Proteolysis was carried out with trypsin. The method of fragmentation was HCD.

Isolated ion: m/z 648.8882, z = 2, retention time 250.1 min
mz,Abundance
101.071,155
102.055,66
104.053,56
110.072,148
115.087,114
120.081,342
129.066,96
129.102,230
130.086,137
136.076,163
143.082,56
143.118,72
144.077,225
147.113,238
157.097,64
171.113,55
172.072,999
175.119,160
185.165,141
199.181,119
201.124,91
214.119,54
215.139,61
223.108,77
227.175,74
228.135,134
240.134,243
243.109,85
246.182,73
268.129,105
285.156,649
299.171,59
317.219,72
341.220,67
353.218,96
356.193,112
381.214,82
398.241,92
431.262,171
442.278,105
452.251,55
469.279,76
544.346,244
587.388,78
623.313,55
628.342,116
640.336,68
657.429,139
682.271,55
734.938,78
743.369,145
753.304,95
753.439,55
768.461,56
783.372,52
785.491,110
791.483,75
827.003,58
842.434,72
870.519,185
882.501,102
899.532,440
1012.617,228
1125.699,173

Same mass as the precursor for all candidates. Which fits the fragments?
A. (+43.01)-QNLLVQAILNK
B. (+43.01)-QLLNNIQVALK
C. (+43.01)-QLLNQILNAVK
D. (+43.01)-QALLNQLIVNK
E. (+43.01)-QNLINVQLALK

Answer: C
For the b and y ions, the match counts are 4 for A, 8 for B, 14 for C, 6 for D and 4 for E.

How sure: 99%
Labelled peaks: y1 = 147.113; y2 = 246.182; y3 = 317.219; y4 = 431.262; y5 = 544.346; y6 = 657.429; y7 = 785.491; y8 = 899.532; y9 = 1012.617; y10 = 1125.699; b1 = 172.072; b2 = 285.156; b3 = 398.241; b5 = 640.336; y1-18 = 129.102; y1-17 = 130.086; y7-17 = 768.461; y8-17 = 882.501; b2-17 = 268.129; b3-17 = 381.214; b5-17 = 623.313; a1 = 144.077; internal AV-28 = 143.118; internal AV = 171.113; internal LL-28 = 199.181; internal LL = 227.175; internal LN = 228.135; internal NQ = 243.109; internal LNA = 299.171; internal LLN = 341.220; internal LNQ = 356.193; internal LLNQ = 469.279; immonium Q = 101.071